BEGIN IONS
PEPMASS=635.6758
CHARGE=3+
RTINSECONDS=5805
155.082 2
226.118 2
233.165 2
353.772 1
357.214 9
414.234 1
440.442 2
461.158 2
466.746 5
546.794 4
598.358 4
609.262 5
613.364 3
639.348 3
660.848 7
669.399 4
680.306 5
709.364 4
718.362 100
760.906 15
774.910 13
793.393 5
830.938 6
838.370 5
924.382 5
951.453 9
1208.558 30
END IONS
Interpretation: KVADALASAAGHLDDLPGAL (prob. 90%)
Mods: none
Theoretical neutral mass: 1904.0003 Da
Explained intensity: 61%
Bonds covered: 7 of 19
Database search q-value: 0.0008
Protein: Hemoglobin subunit alpha (Hba, P01942)
Location: 62-81
Peptide ends: one end was not made by the enzyme
Order taken from the database: K1-D4, A5-L6, S8-H12, L13-D14, P17-L20
Peaks accounted for:
155.08	int(PG)
226.12	int(PGA)
357.21	y4
414.23	b4
466.75	y9-H2O 2+
546.79	b12 2+
598.36	b6
660.85	b14 2+
669.40	b7
709.36	b15-H2O 2+
718.36	b15 2+
774.91	b16 2+

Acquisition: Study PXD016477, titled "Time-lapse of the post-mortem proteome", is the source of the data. In terms of species, the sample is from Mus musculus. Experimental condition: strain: CBB6F1; material: mandible (dentary); genotype: wild type; treatment: post-mortem at 21 °C; time: 24 h post-mortem. For digestion, trypsin was used. For these measurements the instrument was Q Exactive.